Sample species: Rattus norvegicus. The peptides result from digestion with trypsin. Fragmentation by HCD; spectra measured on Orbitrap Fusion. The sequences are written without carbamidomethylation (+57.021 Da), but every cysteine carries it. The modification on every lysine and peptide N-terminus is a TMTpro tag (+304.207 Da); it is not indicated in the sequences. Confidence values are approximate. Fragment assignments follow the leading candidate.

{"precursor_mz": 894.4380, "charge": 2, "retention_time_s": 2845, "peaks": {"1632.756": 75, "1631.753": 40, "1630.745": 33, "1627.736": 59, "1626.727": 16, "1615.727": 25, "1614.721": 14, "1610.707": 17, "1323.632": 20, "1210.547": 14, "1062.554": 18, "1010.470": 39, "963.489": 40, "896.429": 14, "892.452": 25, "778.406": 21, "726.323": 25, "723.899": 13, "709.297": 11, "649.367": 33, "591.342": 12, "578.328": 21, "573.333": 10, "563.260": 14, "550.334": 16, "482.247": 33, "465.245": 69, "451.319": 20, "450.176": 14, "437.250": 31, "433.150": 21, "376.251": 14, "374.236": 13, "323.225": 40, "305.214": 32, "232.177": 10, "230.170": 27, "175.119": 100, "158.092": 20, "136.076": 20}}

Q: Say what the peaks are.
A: y1 at 175.119, y3 at 450.176, y4 at 563.260, y5 at 726.323, y7 at 896.429, y8 at 1010.470, y10 at 1210.547, y11 at 1323.632, b1 at 465.245, b2 at 578.328, b3 at 649.367, b4 at 778.406, b5 at 892.452, b6 at 963.489, b7 at 1062.554, y1-NH3 at 158.092, y3-NH3 at 433.150, y5-NH3 at 709.297, a1 at 437.250, a2 at 550.334, immonium Y at 136.076, tag ion at 305.214

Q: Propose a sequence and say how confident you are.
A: CLAENAVYLCDR (firm)